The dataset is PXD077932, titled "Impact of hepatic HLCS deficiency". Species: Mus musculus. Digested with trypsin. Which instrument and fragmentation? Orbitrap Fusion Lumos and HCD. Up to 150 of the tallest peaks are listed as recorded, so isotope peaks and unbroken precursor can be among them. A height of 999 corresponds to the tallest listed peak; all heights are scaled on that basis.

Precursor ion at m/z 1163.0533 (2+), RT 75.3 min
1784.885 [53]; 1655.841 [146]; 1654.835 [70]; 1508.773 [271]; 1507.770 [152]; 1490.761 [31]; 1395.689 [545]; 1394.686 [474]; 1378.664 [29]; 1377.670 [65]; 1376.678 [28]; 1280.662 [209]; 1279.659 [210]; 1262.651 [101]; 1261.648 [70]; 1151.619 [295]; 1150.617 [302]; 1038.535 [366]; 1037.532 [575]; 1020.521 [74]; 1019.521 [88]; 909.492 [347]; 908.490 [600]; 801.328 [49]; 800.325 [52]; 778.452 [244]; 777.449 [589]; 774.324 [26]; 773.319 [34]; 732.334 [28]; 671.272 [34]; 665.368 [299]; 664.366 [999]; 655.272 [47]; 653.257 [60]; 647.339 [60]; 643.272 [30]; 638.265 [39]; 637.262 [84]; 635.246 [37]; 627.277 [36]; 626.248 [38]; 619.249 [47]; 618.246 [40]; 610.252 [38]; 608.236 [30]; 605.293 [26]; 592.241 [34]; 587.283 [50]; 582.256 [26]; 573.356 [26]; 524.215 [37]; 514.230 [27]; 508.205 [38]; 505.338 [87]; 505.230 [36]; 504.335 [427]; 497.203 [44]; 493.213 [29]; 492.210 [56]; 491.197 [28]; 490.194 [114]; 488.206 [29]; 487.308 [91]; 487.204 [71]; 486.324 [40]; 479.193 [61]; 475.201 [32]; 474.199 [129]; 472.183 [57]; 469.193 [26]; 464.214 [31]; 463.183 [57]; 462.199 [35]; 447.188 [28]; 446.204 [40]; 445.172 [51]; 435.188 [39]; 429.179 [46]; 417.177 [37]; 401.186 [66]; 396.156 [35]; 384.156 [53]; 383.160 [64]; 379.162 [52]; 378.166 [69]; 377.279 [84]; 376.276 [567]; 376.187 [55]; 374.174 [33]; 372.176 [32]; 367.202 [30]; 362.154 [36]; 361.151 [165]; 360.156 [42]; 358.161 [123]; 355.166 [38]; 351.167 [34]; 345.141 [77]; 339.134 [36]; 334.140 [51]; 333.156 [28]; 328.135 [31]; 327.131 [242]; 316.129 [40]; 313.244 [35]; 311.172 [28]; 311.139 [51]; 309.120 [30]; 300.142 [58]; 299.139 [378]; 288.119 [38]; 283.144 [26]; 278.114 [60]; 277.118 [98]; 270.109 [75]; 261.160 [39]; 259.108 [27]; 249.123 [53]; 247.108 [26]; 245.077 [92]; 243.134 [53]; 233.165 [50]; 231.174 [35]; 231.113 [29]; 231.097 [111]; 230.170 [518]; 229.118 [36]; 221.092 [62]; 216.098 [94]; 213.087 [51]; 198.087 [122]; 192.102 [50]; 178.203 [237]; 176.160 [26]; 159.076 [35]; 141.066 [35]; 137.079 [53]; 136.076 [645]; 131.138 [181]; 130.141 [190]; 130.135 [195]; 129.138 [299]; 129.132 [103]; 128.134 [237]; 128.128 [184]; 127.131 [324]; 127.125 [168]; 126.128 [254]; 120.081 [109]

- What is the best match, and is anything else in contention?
    YYGGTEFIDELEMLC(cam)QK(tmt), confident

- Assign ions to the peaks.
  y1 = 376.276, y2 = 504.335, y3 = 664.366, y4 = 777.449, y5 = 908.490, y6 = 1037.532, y7 = 1150.617, y8 = 1279.659, y9 = 1394.686, y10 = 1507.770, y11 = 1654.835, b2 = 327.131, b3 = 384.156, b6 = 671.272, y2-H2O = 486.324, y2-NH3 = 487.308, y3-NH3 = 647.339, y6-H2O = 1019.521, y8-H2O = 1261.648, y9-H2O = 1376.678, y9-NH3 = 1377.670, b2-H2O = 309.120, b5-H2O = 524.215, b6-H2O = 653.257, b7-H2O = 800.325, a2 = 299.139, a6 = 643.272, internal GT-H2O = 141.066, internal GT = 159.076, internal GGT-H2O = 198.087, internal TE-H2O = 213.087, internal GGT = 216.098, internal YG = 221.092, internal ID = 229.118, internal TE = 231.097, internal FI-CO = 233.165, internal EL = 243.134, internal DE = 245.077, internal EF-CO = 249.123, internal EF-H2O = 259.108, internal FI = 261.160, internal GTE-H2O = 270.109, internal EF = 277.118, internal YGG = 278.114, internal GTE = 288.119, internal GGTE = 345.141, internal IDE = 358.161, internal TEF-H2O = 360.156, internal ELE = 372.176, internal LEM = 374.174, internal FID = 376.187, internal TEF = 378.166, internal YGGT = 379.162, internal GTEF = 435.188, internal DELE = 487.204, internal EFID = 505.230, F immonium = 120.081, Y immonium = 136.076, whole tag = 230.170, tag reporter = 126.128, tag reporter = 127.125, tag reporter = 127.131, tag reporter = 128.128, tag reporter = 128.134, tag reporter = 129.132, tag reporter = 129.138, tag reporter = 130.135, tag reporter = 130.141, tag reporter = 131.138, Y immonium iso1 = 137.079, whole tag iso1 = 231.174, a2 iso1 = 300.142, b2 iso1 = 328.135, y1 iso1 = 377.279, internal DELE iso1 = 488.206, y2 iso1 = 505.338, y3 iso1 = 665.368, y4 iso1 = 778.452, b7-H2O iso1 = 801.328, y5 iso1 = 909.492, y6-H2O iso1 = 1020.521, y6 iso1 = 1038.535, y7 iso1 = 1151.619, y8-H2O iso1 = 1262.651, y8 iso1 = 1280.662, y9-NH3 iso1 = 1378.664, y9 iso1 = 1395.689, y10 iso1 = 1508.773